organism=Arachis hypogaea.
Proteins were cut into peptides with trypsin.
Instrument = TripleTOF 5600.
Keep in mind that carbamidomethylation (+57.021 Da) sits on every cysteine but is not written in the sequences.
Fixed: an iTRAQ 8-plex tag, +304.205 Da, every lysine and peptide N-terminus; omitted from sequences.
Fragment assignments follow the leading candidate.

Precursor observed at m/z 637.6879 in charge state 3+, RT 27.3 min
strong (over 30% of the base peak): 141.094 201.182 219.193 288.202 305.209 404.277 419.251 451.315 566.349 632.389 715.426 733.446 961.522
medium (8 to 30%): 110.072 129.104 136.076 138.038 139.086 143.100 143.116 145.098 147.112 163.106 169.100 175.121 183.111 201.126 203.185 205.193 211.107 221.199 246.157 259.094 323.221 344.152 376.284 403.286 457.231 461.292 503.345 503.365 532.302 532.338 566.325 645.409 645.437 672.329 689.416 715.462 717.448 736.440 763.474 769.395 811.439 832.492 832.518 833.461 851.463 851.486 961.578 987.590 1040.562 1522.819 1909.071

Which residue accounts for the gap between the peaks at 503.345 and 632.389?
Spacing 129.044 -> glutamate (E), residue mass 129.043.

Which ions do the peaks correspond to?
451.315 is y1, 566.349 is y2, 736.440 is y4, 851.486 is y5, 404.277 is b1, 503.345 is b2, 632.389 is b3, 733.446 is b4, 832.518 is b5, 833.461 is y5-H2O, 715.426 is b4-H2O, 376.284 is a1, 305.209 is whole tag

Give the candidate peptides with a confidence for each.
VVETVEVDGLDK
Estimated confidence: high, 99%

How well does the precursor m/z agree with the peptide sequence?
The m/z should be 637.7013 in theory, so the error is -21.1 ppm.